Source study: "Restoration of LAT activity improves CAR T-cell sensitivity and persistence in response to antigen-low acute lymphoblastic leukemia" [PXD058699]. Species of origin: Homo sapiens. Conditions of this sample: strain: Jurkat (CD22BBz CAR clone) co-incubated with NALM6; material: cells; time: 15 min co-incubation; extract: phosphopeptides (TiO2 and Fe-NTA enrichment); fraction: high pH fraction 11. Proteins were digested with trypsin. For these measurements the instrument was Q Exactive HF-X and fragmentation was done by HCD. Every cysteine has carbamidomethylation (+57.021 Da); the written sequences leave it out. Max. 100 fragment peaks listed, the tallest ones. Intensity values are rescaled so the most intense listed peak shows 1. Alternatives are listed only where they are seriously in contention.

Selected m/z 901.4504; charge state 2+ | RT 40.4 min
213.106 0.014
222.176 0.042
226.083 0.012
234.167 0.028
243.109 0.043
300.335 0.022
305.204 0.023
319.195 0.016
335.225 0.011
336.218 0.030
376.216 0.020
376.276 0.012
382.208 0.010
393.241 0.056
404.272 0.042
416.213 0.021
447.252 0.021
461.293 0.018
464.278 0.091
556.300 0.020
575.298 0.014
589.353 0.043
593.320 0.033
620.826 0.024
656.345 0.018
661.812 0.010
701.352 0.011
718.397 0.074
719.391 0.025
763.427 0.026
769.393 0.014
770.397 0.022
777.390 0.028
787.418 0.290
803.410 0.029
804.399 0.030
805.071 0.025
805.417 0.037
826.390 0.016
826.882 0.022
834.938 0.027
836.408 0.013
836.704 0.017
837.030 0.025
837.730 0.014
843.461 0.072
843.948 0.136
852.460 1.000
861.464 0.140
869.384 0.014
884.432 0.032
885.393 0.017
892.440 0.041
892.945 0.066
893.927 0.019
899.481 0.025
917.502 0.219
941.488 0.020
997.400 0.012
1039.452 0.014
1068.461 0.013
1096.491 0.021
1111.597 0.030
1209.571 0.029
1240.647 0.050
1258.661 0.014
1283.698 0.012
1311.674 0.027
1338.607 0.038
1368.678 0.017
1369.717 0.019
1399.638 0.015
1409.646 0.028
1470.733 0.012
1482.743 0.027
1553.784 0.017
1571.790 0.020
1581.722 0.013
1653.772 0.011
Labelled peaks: 222.176 is y_2, 336.218 is y_3, 393.241 is y_4, 464.278 is y_5, 593.320 is y_6, 763.427 is y_8, 917.502 is y_10, 234.167 is b_2, 305.204 is b_3, 404.272 is b_4, 461.293 is b_5, 589.353 is b_6, 718.397 is b_7, 885.393 is b_8, 1096.491 is b_11, 1209.571 is b_12, 1338.607 is b_13, 1409.646 is b_14, 826.390 is b_17^2+, 319.195 is y_3-NH3, 376.216 is y_4-NH3, 447.252 is y_5-NH3, 787.418 is b_8-H3PO4, 941.488 is b_10-H3PO4, 1111.597 is b_12-H3PO4, 556.300 is b_12-H3PO4^2+, 1240.647 is b_13-H3PO4, 620.826 is b_13-H3PO4^2+, 1311.674 is b_14-H3PO4, 656.345 is b_14-H3PO4^2+, 1482.743 is b_16-H3PO4, 1553.784 is b_17-H3PO4, 777.390 is b_17-H3PO4^2+, 376.276 is a_4, 852.460 is precursor-H3PO4^2+, 892.440 is precursor-H2O^2+, 243.109 is internal AGN, 892.945 is precursor-H2O^2+ 13C
Candidate sequences:
  R(+6)AAVGQES(ph)PGGLEAGNAK(+4) 99%
PTMs: a heavy SILAC label on R1, phosphorylation on S8 and a SILAC label on K18 | Elemental formula: C64[13C]6H115[2H]4N24O29P | Calculated monoisotopic mass: 1800.8765 Da | Error: +5.4 ppm | Share of listed intensity explained: 72% | Cleavages seen: 15 of 17 | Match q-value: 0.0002 | Protein's organism: Homo sapiens | Order not fixed by the main ion series: R1-A2, P9-G10